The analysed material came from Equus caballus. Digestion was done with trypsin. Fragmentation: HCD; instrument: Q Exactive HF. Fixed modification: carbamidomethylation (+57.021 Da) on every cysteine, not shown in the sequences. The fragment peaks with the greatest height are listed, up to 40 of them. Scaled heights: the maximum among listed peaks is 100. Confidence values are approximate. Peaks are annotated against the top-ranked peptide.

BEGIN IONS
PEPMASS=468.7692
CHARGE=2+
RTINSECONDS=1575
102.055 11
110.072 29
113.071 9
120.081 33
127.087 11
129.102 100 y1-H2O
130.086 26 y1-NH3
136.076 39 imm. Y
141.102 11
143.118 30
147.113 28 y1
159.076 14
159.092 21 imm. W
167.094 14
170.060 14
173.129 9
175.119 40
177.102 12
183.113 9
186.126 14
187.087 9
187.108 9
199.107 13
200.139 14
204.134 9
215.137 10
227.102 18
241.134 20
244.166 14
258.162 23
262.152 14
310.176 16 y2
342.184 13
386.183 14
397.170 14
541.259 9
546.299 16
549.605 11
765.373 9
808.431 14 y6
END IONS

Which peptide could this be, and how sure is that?
KWQAIYK
Confidence in the match: 98%
Lower-ranked matches: none close

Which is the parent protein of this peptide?
Calpain small subunit 1 (CAPNS1, A0A3Q2KXP3), residues 170 to 176.

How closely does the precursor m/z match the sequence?
Calculated m/z: 468.7687; error: +1.0 ppm.

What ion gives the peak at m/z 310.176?
m/z 310.176 = y2; the last 2 residues (YK), charge 1+.

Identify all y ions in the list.
y1, y2 and y6.